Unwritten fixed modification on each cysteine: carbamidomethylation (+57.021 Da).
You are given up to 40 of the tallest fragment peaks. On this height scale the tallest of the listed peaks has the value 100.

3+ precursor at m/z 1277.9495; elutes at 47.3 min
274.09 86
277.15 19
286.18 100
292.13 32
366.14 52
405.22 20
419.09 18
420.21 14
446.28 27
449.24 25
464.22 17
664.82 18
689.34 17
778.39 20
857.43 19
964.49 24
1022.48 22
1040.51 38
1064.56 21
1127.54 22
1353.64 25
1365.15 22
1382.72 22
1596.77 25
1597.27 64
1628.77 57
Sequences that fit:
- TAIYQPQTHPQPAPYGHCVTDSGVVYSVGM(ox)QWLK (prob. 0.60)
- something unlisted (prob. 0.40)
Measured neutral mass: 3830.827 Da
Fragment annotation: 286.18 b3 | 446.28 y3 | 449.24 b4 | 464.22 int. PQTH | 689.34 int. PQTHPQ | 778.39 y6 | 964.49 y8 | 1040.51 b9 | 1127.54 y9 | 1382.72 y12

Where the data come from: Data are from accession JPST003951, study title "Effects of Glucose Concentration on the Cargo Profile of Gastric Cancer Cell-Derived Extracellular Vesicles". Sampled organism(s): Mus musculus. The sample: strain: GAN-KP gastric cancer cells; material: extracellular vesicles from conditioned medium. The protein sample was treated with trypsin for digestion. Instrument for these spectra: Q Exactive.